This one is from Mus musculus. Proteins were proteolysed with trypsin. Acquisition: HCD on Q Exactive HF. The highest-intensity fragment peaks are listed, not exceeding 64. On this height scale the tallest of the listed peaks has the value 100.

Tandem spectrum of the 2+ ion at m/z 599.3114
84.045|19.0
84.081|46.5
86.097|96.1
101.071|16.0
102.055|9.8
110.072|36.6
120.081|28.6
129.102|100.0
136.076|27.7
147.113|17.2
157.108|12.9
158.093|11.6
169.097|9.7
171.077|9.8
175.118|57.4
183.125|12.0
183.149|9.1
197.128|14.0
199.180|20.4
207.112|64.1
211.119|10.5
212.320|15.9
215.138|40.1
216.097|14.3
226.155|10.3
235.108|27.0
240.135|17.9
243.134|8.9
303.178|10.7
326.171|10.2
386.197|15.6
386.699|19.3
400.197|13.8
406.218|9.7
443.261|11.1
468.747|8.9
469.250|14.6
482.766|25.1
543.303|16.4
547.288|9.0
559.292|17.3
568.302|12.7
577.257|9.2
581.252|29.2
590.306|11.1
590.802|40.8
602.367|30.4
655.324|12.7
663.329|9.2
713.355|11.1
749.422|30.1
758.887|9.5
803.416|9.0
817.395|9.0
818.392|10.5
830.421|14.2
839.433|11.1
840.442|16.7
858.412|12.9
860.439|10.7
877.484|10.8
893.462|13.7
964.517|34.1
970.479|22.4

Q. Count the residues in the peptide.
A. The peptide is 10 residues long.

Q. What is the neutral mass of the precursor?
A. That works out to 1196.608 Da: (m/z − 1.00728) × 2.

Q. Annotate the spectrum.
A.
175.118,y1
655.324,y5
970.479,y8
543.303,b5
803.416,b7
860.439,b8
157.108,y1-H2O
158.093,y1-NH3
211.119,b2-NH3
590.306,p-H2O 2+
590.802,p-NH3 2+
120.081,imm. F
136.076,imm. Y

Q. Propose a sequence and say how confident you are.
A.
1. RAPAFPYGYR [0.99]

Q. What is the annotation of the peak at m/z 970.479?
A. m/z 970.479 is assigned as y8, that is, the last 8 residues (PAFPYGYR), charge 1+.